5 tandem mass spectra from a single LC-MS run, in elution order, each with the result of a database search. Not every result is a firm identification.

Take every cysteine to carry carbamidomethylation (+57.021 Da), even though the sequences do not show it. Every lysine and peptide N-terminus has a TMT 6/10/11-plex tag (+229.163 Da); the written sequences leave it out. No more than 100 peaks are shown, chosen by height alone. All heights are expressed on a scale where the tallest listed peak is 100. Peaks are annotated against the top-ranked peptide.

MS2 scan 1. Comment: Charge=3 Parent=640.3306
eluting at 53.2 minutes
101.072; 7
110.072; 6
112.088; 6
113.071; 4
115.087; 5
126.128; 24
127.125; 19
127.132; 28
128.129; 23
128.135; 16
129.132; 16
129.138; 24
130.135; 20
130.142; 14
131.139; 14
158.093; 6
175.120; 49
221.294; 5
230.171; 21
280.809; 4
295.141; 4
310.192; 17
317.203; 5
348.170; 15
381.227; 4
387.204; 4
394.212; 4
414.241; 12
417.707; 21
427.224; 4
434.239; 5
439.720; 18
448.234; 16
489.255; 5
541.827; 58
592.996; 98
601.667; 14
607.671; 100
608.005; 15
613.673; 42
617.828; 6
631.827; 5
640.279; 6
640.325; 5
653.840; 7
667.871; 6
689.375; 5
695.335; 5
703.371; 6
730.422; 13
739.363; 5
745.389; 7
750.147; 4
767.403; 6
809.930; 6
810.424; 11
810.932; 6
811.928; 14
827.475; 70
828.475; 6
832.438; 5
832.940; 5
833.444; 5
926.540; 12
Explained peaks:
precursor-98^3+ 607.671
y7 827.475
y9^2+ 541.827
y1 175.120
reporter ion 127.132
reporter ion 129.138
reporter ion 126.128
reporter ion 128.129
cleaved tag 230.171
reporter ion 130.135
reporter ion 127.125
reporter ion 129.132
b6-98^2+ 448.234
reporter ion 128.135
precursor-98^3+ isotope 608.005
reporter ion 131.139
reporter ion 130.142
y6 730.422
y7^2+ 414.241
y8 926.540
b10-98^2+ 653.840
Q immonium 101.072
b11-98^2+ 703.371
b12-98^2+ 767.403
y7 isotope 828.475
y11^2+ 667.871
H immonium 110.072
y1-17 158.093
R-17 immonium 112.088
precursor^3+ 640.325
b1 317.203
b5-98 739.363
Top candidate: STS(+79.97)HDRVPQSVQIR
Probability correct: 0.50
Next best: ST(+79.97)SHDRVPQSVQIR, 0.40; S(+79.97)TSHDRVPQSVQIR, 0.10

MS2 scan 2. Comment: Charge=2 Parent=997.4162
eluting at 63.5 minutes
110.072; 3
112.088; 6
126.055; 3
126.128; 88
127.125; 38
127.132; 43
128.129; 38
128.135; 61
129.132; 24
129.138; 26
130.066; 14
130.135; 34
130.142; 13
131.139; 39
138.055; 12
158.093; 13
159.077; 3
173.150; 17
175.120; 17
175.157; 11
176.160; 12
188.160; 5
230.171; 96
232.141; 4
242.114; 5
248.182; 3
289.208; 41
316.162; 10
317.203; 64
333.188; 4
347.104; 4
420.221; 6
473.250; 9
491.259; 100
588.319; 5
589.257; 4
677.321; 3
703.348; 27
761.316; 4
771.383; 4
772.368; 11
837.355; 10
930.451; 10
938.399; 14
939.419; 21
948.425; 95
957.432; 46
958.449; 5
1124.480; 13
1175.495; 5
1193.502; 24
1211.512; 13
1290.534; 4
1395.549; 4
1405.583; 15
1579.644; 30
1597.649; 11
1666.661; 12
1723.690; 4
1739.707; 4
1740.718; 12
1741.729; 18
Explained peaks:
y5 491.259
cleaved tag 230.171
precursor-98^2+ 948.425
reporter ion 126.128
b1 317.203
reporter ion 128.135
reporter ion 127.132
a1 289.208
reporter ion 131.139
reporter ion 128.129
reporter ion 127.125
reporter ion 130.135
y15-98 1579.644
b5 703.348
reporter ion 129.138
y11-98 1193.502
reporter ion 129.132
y1 175.120
b11-98 1405.583
y9 938.399
y1-17 158.093
y10 1124.480
reporter ion 130.142
b6-98 772.368
y3-17 316.162
y8 837.355
y5-18 473.250
y4 420.221
R-17 immonium 112.088
b7-98 958.449
b4 588.319
y3 333.188
internal-CAD 347.104
y2 232.141
y6-17 589.257
y7 677.321
internal-AS 159.077
Top candidate: SPSSDS(+79.97)WTCADASTGR
Probability correct: 0.99
Next best: -
Modified residues: phosphorylation on S6 | Chemical formula: C74[13C]4H122N22[15N]O34PS | Explained intensity: 80%

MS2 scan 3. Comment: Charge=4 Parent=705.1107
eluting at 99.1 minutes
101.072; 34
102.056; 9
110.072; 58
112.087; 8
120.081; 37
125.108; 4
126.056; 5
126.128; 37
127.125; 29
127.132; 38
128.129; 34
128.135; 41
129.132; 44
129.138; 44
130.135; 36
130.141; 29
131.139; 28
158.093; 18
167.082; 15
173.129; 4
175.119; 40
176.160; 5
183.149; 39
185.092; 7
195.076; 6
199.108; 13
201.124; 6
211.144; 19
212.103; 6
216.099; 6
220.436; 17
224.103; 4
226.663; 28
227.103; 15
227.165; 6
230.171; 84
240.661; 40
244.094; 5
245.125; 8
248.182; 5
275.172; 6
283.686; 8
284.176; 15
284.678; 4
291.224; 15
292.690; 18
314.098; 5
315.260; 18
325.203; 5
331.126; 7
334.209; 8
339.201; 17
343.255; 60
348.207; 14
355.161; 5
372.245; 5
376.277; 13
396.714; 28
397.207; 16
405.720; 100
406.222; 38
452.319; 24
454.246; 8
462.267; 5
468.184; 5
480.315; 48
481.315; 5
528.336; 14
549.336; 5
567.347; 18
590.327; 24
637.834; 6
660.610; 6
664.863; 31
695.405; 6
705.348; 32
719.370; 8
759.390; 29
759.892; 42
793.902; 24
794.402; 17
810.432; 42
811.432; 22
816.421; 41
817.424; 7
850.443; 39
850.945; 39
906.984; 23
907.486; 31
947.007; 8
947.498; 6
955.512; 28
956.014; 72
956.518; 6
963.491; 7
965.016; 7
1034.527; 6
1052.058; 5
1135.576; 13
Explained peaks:
b5^2+ 405.720
cleaved tag 230.171
b1 343.255
H immonium 110.072
b2 480.315
reporter ion 129.138
reporter ion 129.132
y13^2+ isotope 759.892
b5 810.432
reporter ion 128.135
y7 816.421
y1 175.119
b2^2+ 240.661
y15-98^2+ isotope 850.945
y15-98^2+ 850.443
internal-PL-28 183.149
reporter ion 127.132
b5^2+ isotope 406.222
reporter ion 126.128
F immonium 120.081
reporter ion 130.135
reporter ion 128.129
Q immonium 101.072
b6 907.486
reporter ion 127.125
reporter ion 130.141
y13^2+ 759.390
reporter ion 131.139
y17-98^2+ 955.512
b5-18^2+ 396.714
a2 452.319
y14-98^2+ 793.902
y5 590.327
y16-98^2+ 906.984
b5 isotope 811.432
internal-PL 211.144
a1 315.260
y1-17 158.093
b3 567.347
b4-18^2+ 339.201
y14-98^2+ isotope 794.402
b5-17^2+ 397.207
b3^2+ 284.176
internal-PE 227.103
b4^2+ 348.207
internal-PE-28 199.108
y10 1135.576
E immonium 102.056
y6 719.370
R-17 immonium 112.087
y2-17 245.125
b6^2+ 454.246
y7 isotope 817.424
internal-SQD 331.126
y8 963.491
b4 695.405
b3-18^2+ 275.172
y11-17^2+ 637.834
internal-SQ 216.099
internal-SL 201.124
y9 1034.527
internal-QD 244.094
internal-PEQ 355.161
y4 462.267
b2 isotope 481.315
b3-18 549.336
internal-HSQD 468.184
b3^2+ isotope 284.678
internal-SL-28 173.129
Top candidate: LHSQDPLLS(+79.97)PERTAFPEQSLSR
Probability correct: 0.99
Next best: -
Modified residues: phosphorylation on S9 | Chemical formula: C117[13C]4H195N33[15N]O41P | Explained intensity: 82%

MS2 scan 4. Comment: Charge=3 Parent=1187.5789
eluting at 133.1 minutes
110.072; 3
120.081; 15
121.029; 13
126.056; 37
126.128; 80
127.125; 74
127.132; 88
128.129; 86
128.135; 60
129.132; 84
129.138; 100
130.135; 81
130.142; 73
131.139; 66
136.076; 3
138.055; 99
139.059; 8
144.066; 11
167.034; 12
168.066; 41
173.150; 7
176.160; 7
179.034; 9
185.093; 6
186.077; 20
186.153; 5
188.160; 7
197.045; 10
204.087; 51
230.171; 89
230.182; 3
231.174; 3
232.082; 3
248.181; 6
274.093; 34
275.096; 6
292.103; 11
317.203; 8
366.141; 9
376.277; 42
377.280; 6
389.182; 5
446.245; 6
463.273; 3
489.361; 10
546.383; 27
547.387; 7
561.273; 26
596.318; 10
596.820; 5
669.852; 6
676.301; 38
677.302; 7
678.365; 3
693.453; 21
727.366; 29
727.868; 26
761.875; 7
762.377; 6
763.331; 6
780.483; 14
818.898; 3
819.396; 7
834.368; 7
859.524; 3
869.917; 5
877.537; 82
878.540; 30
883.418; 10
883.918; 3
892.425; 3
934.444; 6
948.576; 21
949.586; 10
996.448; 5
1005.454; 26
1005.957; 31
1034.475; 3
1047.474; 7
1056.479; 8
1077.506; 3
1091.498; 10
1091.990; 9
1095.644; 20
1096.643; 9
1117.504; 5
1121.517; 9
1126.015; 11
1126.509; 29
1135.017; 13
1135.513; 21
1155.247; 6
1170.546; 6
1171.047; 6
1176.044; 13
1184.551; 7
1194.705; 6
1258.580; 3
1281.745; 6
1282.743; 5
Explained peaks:
reporter ion 129.138
cleaved tag 230.171
reporter ion 127.132
reporter ion 128.129
reporter ion 129.132
y6 877.537
reporter ion 130.135
reporter ion 126.128
reporter ion 127.125
reporter ion 130.142
reporter ion 131.139
reporter ion 128.135
y1 376.277
b4 676.301
b14-98^2+ isotope 1005.957
y6 isotope 878.540
b9^2+ 727.366
y3 546.383
b14-98^2+ 1005.454
b9^2+ isotope 727.868
b3 561.273
y7 948.576
b17-98^2+ isotope 1135.513
y4 693.453
y8 1095.644
F immonium 120.081
y5 780.483
b17-98^2+ 1135.017
b16-98^2+ 1091.498
y2 489.361
b7^2+ 596.318
y7 isotope 949.586
b12-98^2+ 883.418
y8 isotope 1096.643
b16-98^2+ isotope 1091.990
b1 317.203
b6 834.368
b10-98^2+ 761.875
y3 isotope 547.387
b4 isotope 677.302
b18-98^2+ 1184.551
b2 446.245
b5 763.331
b8^2+ 669.852
y1 isotope 377.280
b10-98^2+ isotope 762.377
internal-PS 185.093
y9 1194.705
y10 1281.745
b7^2+ isotope 596.820
y10 isotope 1282.743
internal-PSFG 389.182
b11-98^2+ 818.898
y6-18 859.524
b12-98^2+ isotope 883.918
cleaved tag isotope 231.174
Top candidate: SEDDSAKFDS(+79.97)NEEDTASVFAPSFGLK
Probability correct: 0.99
Next best: -
Modified residues: phosphorylation on S10 | Chemical formula: C144[13C]12H238N32[15N]3O57P | Explained intensity: 74%

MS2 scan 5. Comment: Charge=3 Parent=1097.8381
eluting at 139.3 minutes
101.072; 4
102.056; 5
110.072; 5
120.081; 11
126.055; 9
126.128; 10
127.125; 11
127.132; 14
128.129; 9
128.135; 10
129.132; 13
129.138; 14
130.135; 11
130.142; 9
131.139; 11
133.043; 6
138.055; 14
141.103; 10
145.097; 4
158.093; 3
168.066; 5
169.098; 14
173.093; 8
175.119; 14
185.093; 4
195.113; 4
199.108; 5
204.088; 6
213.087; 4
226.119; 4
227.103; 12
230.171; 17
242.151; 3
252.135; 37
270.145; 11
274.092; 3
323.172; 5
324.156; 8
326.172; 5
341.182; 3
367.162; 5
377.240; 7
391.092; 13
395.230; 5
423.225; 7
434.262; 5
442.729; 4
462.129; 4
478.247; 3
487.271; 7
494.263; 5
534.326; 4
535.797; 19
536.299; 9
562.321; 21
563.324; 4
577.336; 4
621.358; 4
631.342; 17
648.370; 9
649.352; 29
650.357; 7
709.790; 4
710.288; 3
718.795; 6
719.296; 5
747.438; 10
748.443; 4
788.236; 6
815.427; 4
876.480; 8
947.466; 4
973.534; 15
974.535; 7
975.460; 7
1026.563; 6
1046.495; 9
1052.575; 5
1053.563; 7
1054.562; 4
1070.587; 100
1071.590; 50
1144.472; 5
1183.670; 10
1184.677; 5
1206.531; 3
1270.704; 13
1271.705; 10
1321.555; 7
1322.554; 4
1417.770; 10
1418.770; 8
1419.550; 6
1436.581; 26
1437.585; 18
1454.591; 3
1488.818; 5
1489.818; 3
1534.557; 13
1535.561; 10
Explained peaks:
y10 1070.587
y10 isotope 1071.590
internal-PAT-18 252.135
b4 649.352
b11-98 1436.581
b3 562.321
y10^2+ 535.797
b11-98 isotope 1437.585
cleaved tag 230.171
b4-18 631.342
y9 973.534
y1 175.119
internal-PA 169.098
reporter ion 129.138
reporter ion 127.132
reporter ion 129.132
y12 1270.704
internal-CDD 391.092
b11 1534.557
internal-PE 227.103
reporter ion 127.125
reporter ion 130.135
internal-PAT 270.145
reporter ion 131.139
F immonium 120.081
y13 1417.770
y7 747.438
reporter ion 126.128
y12 isotope 1271.705
internal-PA-28 141.103
reporter ion 128.135
y11 1183.670
b11 isotope 1535.561
b8-98 1046.495
reporter ion 130.142
y6 648.370
reporter ion 128.129
y10^2+ isotope 536.299
internal-PPE 324.156
internal-AT 173.093
y13 isotope 1418.770
y8 876.480
y10-17 1053.563
b4 isotope 650.357
b1 377.240
internal-PPEV 423.225
y9 isotope 974.535
y9^2+ 487.271
b7-98 975.460
b10-98 1321.555
C(cam) immonium 133.043
b2 434.262
internal-SLPP 395.230
b8 1144.472
internal-PPEVA 494.263
y11 isotope 1184.677
y10-18 1052.575
internal-PEV 326.172
E immonium 102.056
internal-PE-28 199.108
y14 1488.818
b10-98 isotope 1322.554
internal-DP 213.087
y5 577.336
b3 isotope 563.324
a3 534.326
internal-ACDD 462.129
a4 621.358
y7 isotope 748.443
b6-98 815.427
internal-SP 185.093
Q immonium 101.072
internal-AT-28 145.097
y10-17 isotope 1054.562
internal-PP 195.113
y1-17 158.093
y14 isotope 1489.818
b9-98 1206.531
internal-PATA 341.182
Top candidate: FGQSPS(+79.97)CACDDPATAFSLPPEVATSTLR
Probability correct: 0.65
Next best: FGQS(+79.97)PSCACDDPATAFSLPPEVATSTLR, 0.30

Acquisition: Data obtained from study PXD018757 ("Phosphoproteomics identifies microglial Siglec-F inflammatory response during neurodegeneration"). The biological source of the sample is Mus musculus. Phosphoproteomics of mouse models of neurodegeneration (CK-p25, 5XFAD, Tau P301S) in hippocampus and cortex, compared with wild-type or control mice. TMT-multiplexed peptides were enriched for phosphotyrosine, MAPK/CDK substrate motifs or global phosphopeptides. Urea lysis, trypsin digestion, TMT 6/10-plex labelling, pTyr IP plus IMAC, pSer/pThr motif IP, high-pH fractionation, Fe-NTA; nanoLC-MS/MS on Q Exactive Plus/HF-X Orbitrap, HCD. Sample details: method: TMT labelled, phosphopeptide enrichment, LC-MS/MS. Proteins were proteolysed with trypsin. Fragmented using HCD.